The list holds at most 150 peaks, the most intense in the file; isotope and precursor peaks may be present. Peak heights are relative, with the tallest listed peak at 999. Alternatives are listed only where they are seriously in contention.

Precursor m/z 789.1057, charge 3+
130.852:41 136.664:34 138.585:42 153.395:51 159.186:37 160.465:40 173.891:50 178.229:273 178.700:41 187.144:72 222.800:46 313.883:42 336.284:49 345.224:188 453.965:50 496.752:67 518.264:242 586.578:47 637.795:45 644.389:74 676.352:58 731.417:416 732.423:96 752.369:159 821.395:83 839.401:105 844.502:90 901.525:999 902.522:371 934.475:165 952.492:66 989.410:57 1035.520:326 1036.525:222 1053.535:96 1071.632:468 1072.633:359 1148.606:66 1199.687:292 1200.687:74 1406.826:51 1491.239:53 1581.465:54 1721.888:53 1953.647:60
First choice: ILHN[-17.0265]GAYSLTLQGLGISWLGLR
Posterior probability: 0.70
Precursor neutral mass: 2364.295 Da
Peak assignments: 345.224 -> y3, 644.389 -> y5, 731.417 -> y6, 844.502 -> y7, 901.525 -> y8, 1071.632 -> y10, 1199.687 -> y11, 518.264 -> b5, 752.369 -> b7, 839.401 -> b8, 952.492 -> b9, 1053.535 -> b10, 676.352 -> b13 2+, 821.395 -> b8-H2O, 934.475 -> b9-H2O, 1035.520 -> b10-H2O, 1148.606 -> b11-H2O, 732.423 -> y6 isotope, 902.522 -> y8 isotope, 1036.525 -> b10-H2O isotope, 1072.633 -> y10 isotope, 1200.687 -> y11 isotope

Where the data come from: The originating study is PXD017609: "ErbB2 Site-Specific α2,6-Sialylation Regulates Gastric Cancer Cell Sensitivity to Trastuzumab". The origin of the sample is Homo sapiens. Sample details: material: ErbB2 immunoprecipitate, gel band. The digest was prepared with trypsin. Fragmentation: HCD; instrument: Orbitrap Fusion.